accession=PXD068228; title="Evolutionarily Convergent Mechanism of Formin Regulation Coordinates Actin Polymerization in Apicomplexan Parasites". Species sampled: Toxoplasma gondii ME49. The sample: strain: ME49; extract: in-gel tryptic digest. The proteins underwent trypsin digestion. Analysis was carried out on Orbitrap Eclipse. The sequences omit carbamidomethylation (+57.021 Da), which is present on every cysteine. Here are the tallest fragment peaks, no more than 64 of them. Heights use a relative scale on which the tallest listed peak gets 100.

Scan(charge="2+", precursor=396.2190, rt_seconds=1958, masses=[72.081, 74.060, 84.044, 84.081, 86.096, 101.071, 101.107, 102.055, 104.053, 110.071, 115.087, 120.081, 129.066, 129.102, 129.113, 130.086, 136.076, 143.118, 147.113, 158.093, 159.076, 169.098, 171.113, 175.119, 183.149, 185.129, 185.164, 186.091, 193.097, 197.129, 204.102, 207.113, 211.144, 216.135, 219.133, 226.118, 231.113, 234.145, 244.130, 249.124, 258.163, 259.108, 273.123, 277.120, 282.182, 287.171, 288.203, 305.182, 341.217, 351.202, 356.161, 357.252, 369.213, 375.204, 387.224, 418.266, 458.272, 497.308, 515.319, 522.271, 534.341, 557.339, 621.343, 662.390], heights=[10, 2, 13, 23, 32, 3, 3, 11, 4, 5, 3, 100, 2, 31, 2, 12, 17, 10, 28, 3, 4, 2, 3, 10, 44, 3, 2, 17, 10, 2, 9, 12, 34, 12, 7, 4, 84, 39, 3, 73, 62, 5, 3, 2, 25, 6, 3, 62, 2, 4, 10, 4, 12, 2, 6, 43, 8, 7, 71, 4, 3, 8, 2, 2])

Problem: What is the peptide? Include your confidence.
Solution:
1. EFPLASK 99%

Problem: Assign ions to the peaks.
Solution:
imm(E-H2O)	84.044
imm(K-NH3)	84.081
imm(L/I)	86.096
imm(K)	101.107
a1	102.055
imm(F)	120.081
y1-H2O	129.102
y1-NH3	130.086
y1	147.113
AS internal	159.076
PL-CO internal	183.149
LA internal	185.129
PL internal	211.144
y2-H2O	216.135
y2	234.145
a2	249.124
y5 2+	258.163
b2-H2O	259.108
b2	277.120
PLA internal	282.182
y3-H2O	287.171
y3	305.182
b3-H2O	356.161
PLAS internal	369.213
y4	418.266
y5-H2O	497.308
y5	515.319
y6	662.390

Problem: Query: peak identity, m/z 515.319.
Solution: m/z 515.319, ion y5, the last 5 residues (PLASK), charge 1+.

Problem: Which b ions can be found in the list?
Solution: b2.